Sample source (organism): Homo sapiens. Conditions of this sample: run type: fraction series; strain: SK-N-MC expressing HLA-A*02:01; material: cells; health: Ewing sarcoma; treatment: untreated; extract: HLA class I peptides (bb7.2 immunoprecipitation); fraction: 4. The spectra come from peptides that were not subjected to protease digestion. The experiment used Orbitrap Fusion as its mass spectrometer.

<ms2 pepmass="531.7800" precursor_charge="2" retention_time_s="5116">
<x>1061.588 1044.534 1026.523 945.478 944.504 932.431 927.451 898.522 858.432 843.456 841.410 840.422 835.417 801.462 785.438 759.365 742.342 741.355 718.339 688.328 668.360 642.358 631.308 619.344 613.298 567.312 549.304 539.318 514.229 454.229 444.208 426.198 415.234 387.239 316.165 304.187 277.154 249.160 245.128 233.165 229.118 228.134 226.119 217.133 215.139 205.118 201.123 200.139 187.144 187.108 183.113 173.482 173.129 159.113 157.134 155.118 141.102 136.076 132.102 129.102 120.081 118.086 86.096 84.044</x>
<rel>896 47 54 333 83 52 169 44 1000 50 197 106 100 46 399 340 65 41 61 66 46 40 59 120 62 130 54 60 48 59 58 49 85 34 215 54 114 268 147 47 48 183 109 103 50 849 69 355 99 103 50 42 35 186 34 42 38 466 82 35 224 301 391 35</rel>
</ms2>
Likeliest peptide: NISEPFAVSV
Confidence in the match: 99%
Modified residues: none | Elemental formula: C48H75N11O16 | Calculated monoisotopic mass: 1061.5393 Da | Mass error: +5.8 ppm | Explained intensity: 56% | Cleavages seen: 6 of 9 | From protein: Rho GTPase-activating protein 31 (ARHGAP31, Q2M1Z3) | Protein positions: 485-494 | Species: Homo sapiens | Residues whose order the peaks leave open: N1-I2, S3-E4, P5-F6
Fragment matches: 84.044 -> imm E-H2O | 86.096 -> imm L/I | 118.086 -> y1 | 120.081 -> imm F | 173.129 -> int IS-CO | 183.113 -> int IS-H2O | 187.108 -> y2-H2O | 200.139 -> a2 | 201.123 -> int IS | 205.118 -> y2 | 217.133 -> int PF-CO | 228.134 -> b2 | 245.128 -> int PF | 304.187 -> y3 | 316.165 -> int PFA | 415.234 -> int PFAV | 426.198 -> b4-H2O | 444.208 -> b4 | 619.344 -> y6 | 688.328 -> b6 | 741.355 -> b7-H2O | 742.342 -> b7-NH3 | 759.365 -> b7 | 835.417 -> y8 | 840.422 -> b8-H2O | 841.410 -> b8-NH3 | 858.432 -> b8 | 927.451 -> b9-H2O